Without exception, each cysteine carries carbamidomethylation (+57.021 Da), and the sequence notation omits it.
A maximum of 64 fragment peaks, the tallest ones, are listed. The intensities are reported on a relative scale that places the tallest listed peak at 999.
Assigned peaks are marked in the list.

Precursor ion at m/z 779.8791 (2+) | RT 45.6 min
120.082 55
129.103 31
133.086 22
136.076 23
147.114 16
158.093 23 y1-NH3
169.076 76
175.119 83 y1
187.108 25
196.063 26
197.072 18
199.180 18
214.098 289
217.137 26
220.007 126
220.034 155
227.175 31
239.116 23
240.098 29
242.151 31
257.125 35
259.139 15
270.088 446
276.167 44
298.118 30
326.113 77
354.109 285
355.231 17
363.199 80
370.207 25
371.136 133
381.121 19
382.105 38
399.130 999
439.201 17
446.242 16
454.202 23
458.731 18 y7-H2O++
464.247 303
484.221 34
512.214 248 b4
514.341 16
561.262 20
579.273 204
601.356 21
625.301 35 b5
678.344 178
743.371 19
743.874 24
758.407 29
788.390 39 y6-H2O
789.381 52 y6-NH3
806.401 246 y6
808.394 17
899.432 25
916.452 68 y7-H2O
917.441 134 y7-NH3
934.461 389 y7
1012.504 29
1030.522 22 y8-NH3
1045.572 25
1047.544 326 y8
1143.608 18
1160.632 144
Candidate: (+42.01)-M(+15.99)PPQLQETRMNR - 0.40
Neutral mass: 1557.744 Da

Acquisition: The enzyme used for digestion was trypsin. Recorded with HCD fragmentation (instrument: Q Exactive HF).